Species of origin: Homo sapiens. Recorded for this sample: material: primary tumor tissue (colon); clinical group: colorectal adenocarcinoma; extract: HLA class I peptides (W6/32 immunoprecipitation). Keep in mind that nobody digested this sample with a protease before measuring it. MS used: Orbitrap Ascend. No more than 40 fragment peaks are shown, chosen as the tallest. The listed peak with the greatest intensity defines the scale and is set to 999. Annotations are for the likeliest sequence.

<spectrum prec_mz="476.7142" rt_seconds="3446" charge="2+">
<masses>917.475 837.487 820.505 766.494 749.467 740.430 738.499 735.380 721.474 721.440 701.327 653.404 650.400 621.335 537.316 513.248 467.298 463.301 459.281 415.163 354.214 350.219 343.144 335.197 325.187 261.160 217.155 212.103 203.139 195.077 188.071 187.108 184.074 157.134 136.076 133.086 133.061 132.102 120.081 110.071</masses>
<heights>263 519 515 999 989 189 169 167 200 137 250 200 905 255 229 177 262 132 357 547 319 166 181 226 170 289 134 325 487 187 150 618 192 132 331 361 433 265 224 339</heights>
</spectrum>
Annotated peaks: 133.06 -> y1 +N; 343.14 -> b3 +MPN; 513.25 -> b5 +IG; 136.08 -> immonium Y
Likeliest peptide: MPNIGYGSN (0.90)
Calculated mass: 951.4120 Da | Mass error: +1.9 ppm | Matched intensity: 9% | Backbone bonds with an ion: 3 of 8 | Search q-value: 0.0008 | From protein: Large ribosomal subunit protein eL32 (RPL32, P62910) | Residues: 55-63 | Taxon: Homo sapiens